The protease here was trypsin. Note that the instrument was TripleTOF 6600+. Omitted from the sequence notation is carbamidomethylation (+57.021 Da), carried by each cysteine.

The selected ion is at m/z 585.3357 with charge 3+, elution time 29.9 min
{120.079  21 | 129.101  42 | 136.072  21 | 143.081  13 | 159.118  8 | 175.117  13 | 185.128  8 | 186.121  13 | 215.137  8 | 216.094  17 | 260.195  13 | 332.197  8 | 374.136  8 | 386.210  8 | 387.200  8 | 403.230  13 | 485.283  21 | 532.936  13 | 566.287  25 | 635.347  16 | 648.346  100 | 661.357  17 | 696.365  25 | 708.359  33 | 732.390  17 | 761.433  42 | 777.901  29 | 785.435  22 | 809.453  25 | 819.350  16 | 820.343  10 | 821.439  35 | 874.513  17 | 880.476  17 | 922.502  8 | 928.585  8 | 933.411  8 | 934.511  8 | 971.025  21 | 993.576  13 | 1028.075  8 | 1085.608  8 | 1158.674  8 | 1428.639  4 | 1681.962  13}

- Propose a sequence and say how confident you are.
  IAPGSGIGINLIYVNPR [99%]

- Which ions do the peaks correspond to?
  175.117,y(1)
185.128,b(2)
386.210,y(3)
485.283,y(4)
635.347,b(8)-18
648.346,y(5)
761.433,y(6)
785.435,y(15)^2
874.513,y(7)
880.476,b(10)
993.576,b(11)
1158.674,y(10)

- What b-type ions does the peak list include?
  b2, b10 and b11.

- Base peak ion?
  The signal at m/z 648.346 corresponds to y(5), namely the last 5 residues (YVNPR), charge 1+.

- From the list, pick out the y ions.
  y1, y3, y4, y5, y6, y7, y10 and y15.

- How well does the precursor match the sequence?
  Theory gives m/z 585.3368; the error is then -1.9 ppm.